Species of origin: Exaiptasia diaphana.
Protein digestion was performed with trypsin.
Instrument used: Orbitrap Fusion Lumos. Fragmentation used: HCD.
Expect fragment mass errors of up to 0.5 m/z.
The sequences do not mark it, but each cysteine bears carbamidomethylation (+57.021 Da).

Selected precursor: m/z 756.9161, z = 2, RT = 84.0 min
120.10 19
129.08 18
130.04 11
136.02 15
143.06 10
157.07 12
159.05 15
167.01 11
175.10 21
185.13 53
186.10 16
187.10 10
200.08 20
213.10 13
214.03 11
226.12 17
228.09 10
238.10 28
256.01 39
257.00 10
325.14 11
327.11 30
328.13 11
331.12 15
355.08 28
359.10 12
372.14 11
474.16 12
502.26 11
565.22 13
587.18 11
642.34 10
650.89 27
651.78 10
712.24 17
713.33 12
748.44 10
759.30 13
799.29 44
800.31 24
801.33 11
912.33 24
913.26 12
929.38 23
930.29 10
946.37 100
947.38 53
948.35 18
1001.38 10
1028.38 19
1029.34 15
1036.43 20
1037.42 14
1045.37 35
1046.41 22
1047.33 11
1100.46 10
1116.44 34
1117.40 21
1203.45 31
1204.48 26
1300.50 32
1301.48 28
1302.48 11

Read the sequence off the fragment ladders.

The precursor is at m/z 756.9161, its charge is 2+, and its neutral mass is 1511.818 Da.

With water plus a proton (19.018) as the starting point, the y ladder from the C-terminus reads:
y1 175.10: +156.08 = R
y ion 565.22: +390.12 = a stretch that the mass alone does not identify
y ion 712.24: +147.02 = F
y ion 799.29: +87.05 = S
y ion 946.37: +147.08 = F
y ion 1045.37: +99.00 = V
y ion 1116.44: +71.07 = A
y ion 1203.45: +87.01 = S
y ion 1300.50: +97.05 = P
MH+ - last y ion: 212.32 = maybe D + P, or L/I + V; order not shown

Sequence with mass gaps: <gap 212.32>PSAVFSF<gap 390.12>R.

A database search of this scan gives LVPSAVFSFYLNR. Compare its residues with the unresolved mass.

LV accounts for the 212.32 gap (calc. 212.152).
YLN accounts for the 390.12 gap (calc. 390.190).
The peptide's calculated mass is 1511.814 Da.

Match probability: 99%
Labelled peaks:
mz,ion
120.10,imm(F)
136.02,imm(Y)
157.07,y1-H2O
175.10,y1
185.13,a2
213.10,b2
565.22,y4
650.89,y11^2
712.24,y5
799.29,y6
800.31,y6 iso1
929.38,y7-NH3
930.29,y7-NH3 iso1
946.37,y7
947.38,y7 iso1
1028.38,y8-NH3
1029.34,y8-NH3 iso1
1045.37,y8
1046.41,y8 iso1
1116.44,y9
1117.40,y9 iso1
1203.45,y10
1204.48,y10 iso1
1300.50,y11
1301.48,y11 iso1